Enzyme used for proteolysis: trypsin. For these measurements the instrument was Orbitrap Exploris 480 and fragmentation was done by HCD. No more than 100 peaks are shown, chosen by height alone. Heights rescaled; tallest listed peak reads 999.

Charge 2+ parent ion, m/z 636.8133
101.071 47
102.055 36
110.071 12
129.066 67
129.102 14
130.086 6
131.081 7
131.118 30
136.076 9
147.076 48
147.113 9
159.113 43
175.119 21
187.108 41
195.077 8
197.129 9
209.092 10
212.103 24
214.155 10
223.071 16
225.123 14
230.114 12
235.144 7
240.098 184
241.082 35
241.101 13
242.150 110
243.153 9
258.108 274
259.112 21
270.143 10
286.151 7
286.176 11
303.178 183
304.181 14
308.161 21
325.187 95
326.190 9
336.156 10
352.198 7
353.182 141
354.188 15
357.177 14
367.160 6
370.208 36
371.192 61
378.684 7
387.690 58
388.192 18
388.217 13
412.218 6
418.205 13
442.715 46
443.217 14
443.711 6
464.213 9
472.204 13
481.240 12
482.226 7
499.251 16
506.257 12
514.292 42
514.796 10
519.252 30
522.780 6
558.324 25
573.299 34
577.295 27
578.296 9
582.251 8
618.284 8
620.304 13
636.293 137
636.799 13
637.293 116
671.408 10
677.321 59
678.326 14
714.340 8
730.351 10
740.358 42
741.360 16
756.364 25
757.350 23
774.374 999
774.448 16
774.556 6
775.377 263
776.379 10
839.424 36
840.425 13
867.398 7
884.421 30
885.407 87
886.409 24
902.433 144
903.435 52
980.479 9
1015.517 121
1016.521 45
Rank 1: EQIQPGTTDQR (confidence 0.99)
Modified residues: none | Elemental formula: C51H85N17O21 | Stretches of unproven order: E1-Q2
Identified fragments:
  774.374 y7
  258.108 b2
  775.377 y7 M+1
  240.098 b2-H2O
  303.178 y2
  902.433 y8
  353.182 b3-H2O
  1015.517 y9
  242.150 QI internal
  885.407 y8-NH3
  371.192 b3
  677.321 y6
  387.690 y7²⁺
  903.435 y8 M+1
  101.071 imm(Q)
  442.715 y8-H2O²⁺
  1016.521 y9 M+1
  370.208 QIQ internal
  102.055 a1
  241.082 b2-NH3
  884.421 y8-H2O
  519.252 y4
  756.364 y7-H2O
  886.409 y8-NH3 M+1
  757.350 y7-NH3
  175.119 y1
  259.112 b2 M+1
  388.192 y7²⁺ M+1
  499.251 b4
  354.188 b3-H2O M+1
  357.177 PGTT internal
  678.326 y6 M+1
  304.181 y2 M+1
  443.217 y8-H2O²⁺ M+1
  620.304 y5
  472.204 PGTTD internal
  241.101 b2-H2O M+1
  418.205 y3
  230.114 a2
  481.240 b4-H2O
  214.155 QI-CO internal
  776.379 y7 M+2
  243.153 QI internal M+1
  286.151 y2-NH3
  378.684 y7-H2O²⁺
  482.226 b4-NH3